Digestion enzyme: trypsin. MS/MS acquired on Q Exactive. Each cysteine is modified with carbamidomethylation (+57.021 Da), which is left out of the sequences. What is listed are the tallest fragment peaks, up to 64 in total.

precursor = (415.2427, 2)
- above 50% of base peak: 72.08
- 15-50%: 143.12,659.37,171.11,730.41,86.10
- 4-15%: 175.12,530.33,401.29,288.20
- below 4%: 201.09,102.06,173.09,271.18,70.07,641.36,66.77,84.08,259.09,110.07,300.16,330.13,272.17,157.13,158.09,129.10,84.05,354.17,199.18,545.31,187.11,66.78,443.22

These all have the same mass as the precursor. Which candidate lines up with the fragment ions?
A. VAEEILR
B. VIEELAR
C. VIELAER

A fits best. Matched ions (b and y): 8 for A, 2 for B and 2 for C.

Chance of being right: 99%
Matched peaks:
175.12,y1
288.20,y2
401.29,y3
530.33,y4
659.37,y5
730.41,y6
171.11,b2
300.16,b3
158.09,y1-NH3
271.18,y2-NH3
641.36,y5-H2O
143.12,a2
173.09,int. AE-CO
201.09,int. AE
259.09,int. EE
330.13,int. AEE
443.22,int. AEEI
72.08,imm V
84.05,imm E-H2O
86.10,imm L/I
102.06,imm E